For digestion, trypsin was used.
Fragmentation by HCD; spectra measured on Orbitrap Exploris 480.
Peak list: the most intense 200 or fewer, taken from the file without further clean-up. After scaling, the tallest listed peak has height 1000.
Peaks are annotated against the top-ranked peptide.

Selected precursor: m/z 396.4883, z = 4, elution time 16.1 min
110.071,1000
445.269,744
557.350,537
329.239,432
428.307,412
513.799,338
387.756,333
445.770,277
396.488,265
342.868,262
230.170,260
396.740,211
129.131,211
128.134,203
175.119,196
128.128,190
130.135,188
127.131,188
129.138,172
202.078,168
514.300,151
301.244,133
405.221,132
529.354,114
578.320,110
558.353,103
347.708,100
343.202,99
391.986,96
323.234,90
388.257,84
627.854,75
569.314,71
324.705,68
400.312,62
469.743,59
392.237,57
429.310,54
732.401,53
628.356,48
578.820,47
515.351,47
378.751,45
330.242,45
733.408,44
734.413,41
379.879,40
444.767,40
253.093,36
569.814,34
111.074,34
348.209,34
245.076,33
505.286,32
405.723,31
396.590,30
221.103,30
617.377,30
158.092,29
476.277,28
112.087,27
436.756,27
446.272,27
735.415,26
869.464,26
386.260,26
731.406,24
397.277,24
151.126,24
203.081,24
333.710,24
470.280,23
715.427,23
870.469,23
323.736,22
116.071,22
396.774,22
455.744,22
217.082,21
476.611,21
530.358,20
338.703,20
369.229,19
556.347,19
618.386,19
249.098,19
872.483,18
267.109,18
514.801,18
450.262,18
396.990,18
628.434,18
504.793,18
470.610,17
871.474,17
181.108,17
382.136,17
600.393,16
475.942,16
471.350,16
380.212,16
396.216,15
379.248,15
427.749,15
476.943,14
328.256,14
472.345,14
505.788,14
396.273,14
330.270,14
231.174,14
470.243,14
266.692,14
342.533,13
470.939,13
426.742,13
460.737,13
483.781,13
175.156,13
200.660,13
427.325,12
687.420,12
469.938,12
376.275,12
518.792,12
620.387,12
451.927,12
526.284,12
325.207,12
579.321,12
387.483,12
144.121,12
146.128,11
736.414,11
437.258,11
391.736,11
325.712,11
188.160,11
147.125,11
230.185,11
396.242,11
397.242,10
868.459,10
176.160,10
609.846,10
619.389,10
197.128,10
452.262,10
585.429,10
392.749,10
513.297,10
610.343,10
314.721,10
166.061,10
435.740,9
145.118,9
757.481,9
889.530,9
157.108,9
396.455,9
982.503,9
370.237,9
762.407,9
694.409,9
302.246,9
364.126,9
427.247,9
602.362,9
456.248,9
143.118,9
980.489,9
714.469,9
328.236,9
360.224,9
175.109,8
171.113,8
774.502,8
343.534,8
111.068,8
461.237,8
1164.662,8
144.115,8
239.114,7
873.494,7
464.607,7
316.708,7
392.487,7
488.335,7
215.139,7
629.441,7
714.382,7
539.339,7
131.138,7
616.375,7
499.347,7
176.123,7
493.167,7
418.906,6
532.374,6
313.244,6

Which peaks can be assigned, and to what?
mz,ion
175.119,y1+
532.374,y2+
266.692,y2++
323.234,y3++
774.502,y4+
387.756,y4++
889.530,y5+
445.269,y5++
513.799,y6++
342.868,y6+++
578.320,y7++
627.854,y8++
418.906,y8+++
329.239,b1+
428.307,b2+
557.350,b3+
694.409,b4+
347.708,b4++
405.221,b5++
469.743,b6++
526.284,b7++
470.280,b8+++
157.108,y1-H2O+
158.092,y1-NH3+
515.351,y2-NH3+
628.434,y3-NH3+
314.721,y3-NH3++
757.481,y4-NH3+
378.751,y4-H2O++
436.756,y5-NH3++
504.793,y6-H2O++
505.286,y6-NH3++
569.314,y7-H2O++
539.339,b3-H2O+
338.703,b4-H2O++
460.737,b6-H2O++
301.244,a1+
400.312,a2+
529.354,a3+
391.986,precursor-H2O++++
396.488,precursor++++
217.082,int. DE-CO
239.114,int. EH-CO
245.076,int. DE
249.098,int. EH-H2O
253.093,int. HD
267.109,int. EH
364.126,int. EHD-H2O
382.136,int. EHD
471.350,int. LK[TMT6plex]
600.393,int. ELK[TMT6plex]
110.071,Imm-H
112.087,Imm-R-NH3
230.170,cleaved tag
127.131,tag reporter
128.128,tag reporter
128.134,tag reporter
129.131,tag reporter
129.138,tag reporter
130.135,tag reporter
131.138,tag reporter
111.074,Imm-H M+1
176.123,y1+ M+1
231.174,cleaved tag M+1
302.246,a1+ M+1
323.736,y3++ M+1
330.242,b1+ M+1
343.202,y6+++ M+1
343.534,y6+++ M+2
348.209,b4++ M+1
388.257,y4++ M+1
392.237,precursor-H2O++++ M+1
392.487,precursor-H2O++++ M+2
396.740,precursor++++ M+1
396.990,precursor++++ M+2
397.242,precursor++++ M+3
405.723,b5++ M+1
429.310,b2+ M+1
437.258,y5-NH3++ M+1
445.770,y5++ M+1
446.272,y5++ M+2
461.237,b6-H2O++ M+1
470.243,b6++ M+1
470.610,b8+++ M+1
505.788,y6-NH3++ M+1
514.300,y6++ M+1
514.801,y6++ M+2
530.358,a3+ M+1
558.353,b3+ M+1
569.814,y7-H2O++ M+1
578.820,y7++ M+1
579.321,y7++ M+2
628.356,y8++ M+1
629.441,y3-NH3+ M+1

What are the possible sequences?
[TMT6plex]-VVEHDELK[TMT6plex]R
Confidence: 0.99

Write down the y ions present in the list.
y1, y2, y3, y4, y5, y6, y7 and y8.